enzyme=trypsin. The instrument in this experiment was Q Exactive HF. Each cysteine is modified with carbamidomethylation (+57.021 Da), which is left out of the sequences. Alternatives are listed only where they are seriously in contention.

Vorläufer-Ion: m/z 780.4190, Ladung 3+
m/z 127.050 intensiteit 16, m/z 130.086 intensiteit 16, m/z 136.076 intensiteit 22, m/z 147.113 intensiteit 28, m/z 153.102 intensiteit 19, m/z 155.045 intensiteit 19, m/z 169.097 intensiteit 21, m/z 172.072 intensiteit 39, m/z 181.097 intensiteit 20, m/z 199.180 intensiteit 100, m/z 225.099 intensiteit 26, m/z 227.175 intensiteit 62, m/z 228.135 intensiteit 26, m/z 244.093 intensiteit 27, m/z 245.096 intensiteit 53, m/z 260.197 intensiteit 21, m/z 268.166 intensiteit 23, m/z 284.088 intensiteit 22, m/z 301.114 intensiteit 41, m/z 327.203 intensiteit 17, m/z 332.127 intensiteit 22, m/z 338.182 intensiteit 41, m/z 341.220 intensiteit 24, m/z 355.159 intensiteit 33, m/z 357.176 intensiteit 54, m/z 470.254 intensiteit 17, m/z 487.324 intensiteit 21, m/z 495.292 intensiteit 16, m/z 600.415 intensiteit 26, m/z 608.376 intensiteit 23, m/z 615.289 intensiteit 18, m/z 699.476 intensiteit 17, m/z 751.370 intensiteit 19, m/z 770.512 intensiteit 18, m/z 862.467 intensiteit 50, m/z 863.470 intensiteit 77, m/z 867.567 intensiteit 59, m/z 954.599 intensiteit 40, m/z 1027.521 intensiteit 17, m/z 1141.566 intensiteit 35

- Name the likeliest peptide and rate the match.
  GNELISHLYNPM[Oxidation]SPAVLNLIK
Estimated probability: 0.99

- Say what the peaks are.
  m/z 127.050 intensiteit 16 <unknown>, m/z 130.086 intensiteit 16 <y1-NH3>, m/z 136.076 intensiteit 22 <immonium Y>, m/z 147.113 intensiteit 28 <y1>, m/z 153.102 intensiteit 19 <unknown>, m/z 155.045 intensiteit 19 <b2-NH3>, m/z 169.097 intensiteit 21 <internal-PA>, m/z 172.072 intensiteit 39 <b2>, m/z 181.097 intensiteit 20 <unknown>, m/z 199.180 intensiteit 100 <internal-LI-CO>, m/z 225.099 intensiteit 26 <internal-SH>, m/z 227.175 intensiteit 62 <internal-LI>, m/z 228.135 intensiteit 26 <internal-LN>, m/z 244.093 intensiteit 27 <internal-NE>, m/z 245.096 intensiteit 53 <internal-PM[Oxidation]>, m/z 260.197 intensiteit 21 <y2>, m/z 268.166 intensiteit 23 <internal-PAV>, m/z 284.088 intensiteit 22 <b3-NH3>, m/z 301.114 intensiteit 41 <b3>, m/z 327.203 intensiteit 17 <internal-VLN>, m/z 332.127 intensiteit 22 <internal-PM[Oxidation]S>, m/z 338.182 intensiteit 41 <internal-ISH>, m/z 341.220 intensiteit 24 <internal-LNL>, m/z 355.159 intensiteit 33 <unknown>, m/z 357.176 intensiteit 54 <internal-NEL>, m/z 470.254 intensiteit 17 <unknown>, m/z 487.324 intensiteit 21 <y4>, m/z 495.292 intensiteit 16 <internal-PAVLN>, m/z 600.415 intensiteit 26 <unknown>, m/z 608.376 intensiteit 23 <internal-PAVLNL>, m/z 615.289 intensiteit 18 <unknown>, m/z 699.476 intensiteit 17 <y6>, m/z 751.370 intensiteit 19 <b7>, m/z 770.512 intensiteit 18 <y7>, m/z 862.467 intensiteit 50 <unknown>, m/z 863.470 intensiteit 77 <y15²⁺>, m/z 867.567 intensiteit 59 <y8>, m/z 954.599 intensiteit 40 <y9>, m/z 1027.521 intensiteit 17 <b9>, m/z 1141.566 intensiteit 35 <b10>

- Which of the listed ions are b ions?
  b2, b3, b7, b9 and b10.